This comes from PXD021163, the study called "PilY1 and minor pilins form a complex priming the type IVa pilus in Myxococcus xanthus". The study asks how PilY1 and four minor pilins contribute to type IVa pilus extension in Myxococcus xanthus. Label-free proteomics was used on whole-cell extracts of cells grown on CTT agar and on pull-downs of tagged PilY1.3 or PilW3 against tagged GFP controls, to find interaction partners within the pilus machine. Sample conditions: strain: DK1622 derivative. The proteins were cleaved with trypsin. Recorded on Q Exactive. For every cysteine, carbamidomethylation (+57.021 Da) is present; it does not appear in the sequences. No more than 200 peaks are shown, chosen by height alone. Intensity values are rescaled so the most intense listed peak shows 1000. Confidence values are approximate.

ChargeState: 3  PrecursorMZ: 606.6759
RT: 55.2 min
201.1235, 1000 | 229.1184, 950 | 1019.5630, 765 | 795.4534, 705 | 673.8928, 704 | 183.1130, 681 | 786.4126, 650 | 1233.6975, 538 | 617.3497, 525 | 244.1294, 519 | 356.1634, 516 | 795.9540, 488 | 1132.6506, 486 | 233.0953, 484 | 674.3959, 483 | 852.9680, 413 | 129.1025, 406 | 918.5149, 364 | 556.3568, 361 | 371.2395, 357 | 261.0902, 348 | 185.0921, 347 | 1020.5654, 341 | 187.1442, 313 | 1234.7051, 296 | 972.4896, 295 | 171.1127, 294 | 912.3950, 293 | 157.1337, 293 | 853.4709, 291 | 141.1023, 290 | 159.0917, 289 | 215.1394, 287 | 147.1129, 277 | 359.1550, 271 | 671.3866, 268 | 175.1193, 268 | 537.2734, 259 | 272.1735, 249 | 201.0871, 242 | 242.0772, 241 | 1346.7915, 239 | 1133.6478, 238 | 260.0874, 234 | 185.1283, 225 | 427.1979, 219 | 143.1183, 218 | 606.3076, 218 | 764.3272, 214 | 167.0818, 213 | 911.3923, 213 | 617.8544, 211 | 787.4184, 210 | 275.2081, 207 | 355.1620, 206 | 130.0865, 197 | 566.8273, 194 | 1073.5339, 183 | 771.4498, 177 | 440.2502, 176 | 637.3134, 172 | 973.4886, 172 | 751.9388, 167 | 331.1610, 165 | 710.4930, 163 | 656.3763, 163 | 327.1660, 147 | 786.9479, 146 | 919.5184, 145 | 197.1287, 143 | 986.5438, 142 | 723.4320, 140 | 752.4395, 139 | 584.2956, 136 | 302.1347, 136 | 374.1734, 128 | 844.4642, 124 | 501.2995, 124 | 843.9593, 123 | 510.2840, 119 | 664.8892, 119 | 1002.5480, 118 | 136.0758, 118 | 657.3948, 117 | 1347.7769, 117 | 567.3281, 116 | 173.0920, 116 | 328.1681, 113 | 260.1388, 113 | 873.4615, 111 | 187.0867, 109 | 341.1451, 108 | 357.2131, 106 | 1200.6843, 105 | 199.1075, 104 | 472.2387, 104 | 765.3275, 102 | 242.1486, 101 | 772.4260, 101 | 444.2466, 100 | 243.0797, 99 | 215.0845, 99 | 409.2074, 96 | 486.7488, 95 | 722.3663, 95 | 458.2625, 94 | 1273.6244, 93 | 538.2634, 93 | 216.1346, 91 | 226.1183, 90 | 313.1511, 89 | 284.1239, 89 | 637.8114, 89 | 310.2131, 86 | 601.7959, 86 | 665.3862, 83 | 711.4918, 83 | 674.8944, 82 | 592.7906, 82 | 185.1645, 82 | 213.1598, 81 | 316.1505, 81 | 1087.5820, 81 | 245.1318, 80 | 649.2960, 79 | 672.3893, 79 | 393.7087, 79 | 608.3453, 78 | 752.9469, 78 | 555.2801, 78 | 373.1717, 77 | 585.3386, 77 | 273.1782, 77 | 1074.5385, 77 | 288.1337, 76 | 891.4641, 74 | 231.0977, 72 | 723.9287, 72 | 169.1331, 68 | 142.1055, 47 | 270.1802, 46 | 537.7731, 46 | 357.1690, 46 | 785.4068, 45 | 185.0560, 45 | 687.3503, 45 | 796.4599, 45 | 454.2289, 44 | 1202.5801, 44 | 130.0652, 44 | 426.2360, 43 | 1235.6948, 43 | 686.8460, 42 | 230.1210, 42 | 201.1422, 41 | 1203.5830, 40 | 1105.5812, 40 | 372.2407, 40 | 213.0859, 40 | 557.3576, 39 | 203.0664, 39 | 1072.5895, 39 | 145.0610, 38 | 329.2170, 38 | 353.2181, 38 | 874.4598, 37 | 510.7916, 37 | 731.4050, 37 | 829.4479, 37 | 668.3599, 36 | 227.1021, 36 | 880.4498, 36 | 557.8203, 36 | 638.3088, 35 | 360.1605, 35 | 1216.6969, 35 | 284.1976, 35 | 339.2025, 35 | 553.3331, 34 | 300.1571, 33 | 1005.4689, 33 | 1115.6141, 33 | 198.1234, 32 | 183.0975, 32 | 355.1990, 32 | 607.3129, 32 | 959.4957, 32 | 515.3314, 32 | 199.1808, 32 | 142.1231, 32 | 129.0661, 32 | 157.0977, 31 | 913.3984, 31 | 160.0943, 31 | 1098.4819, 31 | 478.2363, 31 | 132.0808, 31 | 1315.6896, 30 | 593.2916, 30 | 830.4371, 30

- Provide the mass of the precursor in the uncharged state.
  Applying (m/z − 1.00728) × 3 yields 1817.006 Da.

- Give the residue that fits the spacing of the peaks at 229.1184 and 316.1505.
  The spacing comes out at 87.0321. That corresponds to serine (S), residue mass 87.0320.

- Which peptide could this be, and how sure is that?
  * LDSGVLTLTFNRPEKK (0.99)

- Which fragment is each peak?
  129.1025 (y(1)-18); 130.0865 (y(1)-17); 147.1129 (y(1)); 201.1235 (a(2)); 226.1183 (SGV-18 internal); 229.1184 (b(2)); 230.1210 (b(2) isotope); 242.0772 (DSG-18 internal); 242.1486 (y(4)-18^2+); 243.0797 (DSG-18 internal isotope); 244.1294 (SGV internal); 245.1318 (SGV internal isotope); 260.0874 (DSG internal); 270.1802 (GVL internal); 275.2081 (y(2)); 316.1505 (b(3)); 355.1620 (b(4)-18); 355.1990 (PEK internal); 357.2131 (SGVL internal); 359.1550 (DSGV internal); 360.1605 (DSGV internal isotope); 373.1717 (b(4)); 444.2466 (a(5)); 454.2289 (b(5)-18); 472.2387 (b(5)); 501.2995 (y(4)); 510.2840 (y(8)^2+); 557.8203 (y(9)-18^2+); 566.8273 (y(9)^2+); 567.3281 (y(9)^2+ isotope); 608.3453 (y(10)-18^2+); 617.3497 (y(10)^2+); 617.8544 (y(10)^2+ isotope); 664.8892 (y(11)-18^2+); 665.3862 (y(11)-18^2+ isotope); 668.3599 (b(7)-18); 673.8928 (y(11)^2+); 674.3959 (y(11)^2+ isotope); 674.8944 (y(11)^2+ 2nd isotope); 723.4320 (y(12)^2+); 723.9287 (y(12)^2+ isotope); 751.9388 (y(13)^2+); 752.4395 (y(13)^2+ isotope); 752.9469 (y(13)^2+ 2nd isotope); 771.4498 (y(6)); 786.9479 (y(14)-17^2+); 795.4534 (y(14)^2+); 795.9540 (y(14)^2+ isotope); 796.4599 (y(14)^2+ 2nd isotope); 843.9593 (y(15)-18^2+); 844.4642 (y(15)-18^2+ isotope); 852.9680 (y(15)^2+); 853.4709 (y(15)^2+ isotope); 918.5149 (y(7)); 919.5184 (y(7) isotope); 1019.5630 (y(8)); 1020.5654 (y(8) isotope); 1115.6141 (y(9)-17); 1132.6506 (y(9)); 1133.6478 (y(9) isotope); 1233.6975 (y(10)); 1234.7051 (y(10) isotope); 1346.7915 (y(11))